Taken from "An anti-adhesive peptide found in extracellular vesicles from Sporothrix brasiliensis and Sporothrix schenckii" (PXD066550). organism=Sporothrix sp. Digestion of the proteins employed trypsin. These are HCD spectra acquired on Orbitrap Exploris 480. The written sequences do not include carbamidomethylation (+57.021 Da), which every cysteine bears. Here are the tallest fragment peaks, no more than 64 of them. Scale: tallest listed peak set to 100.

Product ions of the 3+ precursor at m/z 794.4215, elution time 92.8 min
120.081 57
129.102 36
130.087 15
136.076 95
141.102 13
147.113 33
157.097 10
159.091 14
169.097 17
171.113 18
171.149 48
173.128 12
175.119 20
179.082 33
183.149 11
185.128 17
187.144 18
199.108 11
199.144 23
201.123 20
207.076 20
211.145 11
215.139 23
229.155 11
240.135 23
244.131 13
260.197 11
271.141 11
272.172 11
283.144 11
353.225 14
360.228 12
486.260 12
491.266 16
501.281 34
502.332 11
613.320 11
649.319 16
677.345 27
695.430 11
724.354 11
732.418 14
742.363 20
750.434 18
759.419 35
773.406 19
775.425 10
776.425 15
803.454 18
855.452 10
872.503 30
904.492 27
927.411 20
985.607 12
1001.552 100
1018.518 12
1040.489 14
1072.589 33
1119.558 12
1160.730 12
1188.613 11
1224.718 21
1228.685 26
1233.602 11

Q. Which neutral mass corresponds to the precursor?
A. A neutral mass of 2380.243 Da follows from (m/z − 1.00728) × 3.

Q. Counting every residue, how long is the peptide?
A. The peptide is 22 residues long.

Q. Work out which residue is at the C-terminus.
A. Lysine (K)

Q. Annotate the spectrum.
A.
129.102,y(1)-H2O
130.087,y(1)-NH3
136.076,imm(Y)
141.102,internal-AP-CO
147.113,y(1)
157.097,internal-GV
169.097,internal-AP
171.113,internal-LG
171.149,a(2)
199.108,internal-PT
199.144,b(2)
260.197,y(2)
486.260,b(5)
501.281,y(9) 2+
502.332,y(4)
613.320,internal-PTATEL
649.319,b(6)
732.418,y(6)
776.425,y(15)-H2O 2+
803.454,y(7)
904.492,y(8)
927.411,b(8)
1001.552,y(9)
1040.489,b(9)
1072.589,y(10)
1228.685,y(12)

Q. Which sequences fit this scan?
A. VVDTAYYDLLGVAPTATELEIK - confident, 99%

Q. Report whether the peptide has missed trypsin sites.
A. Zero.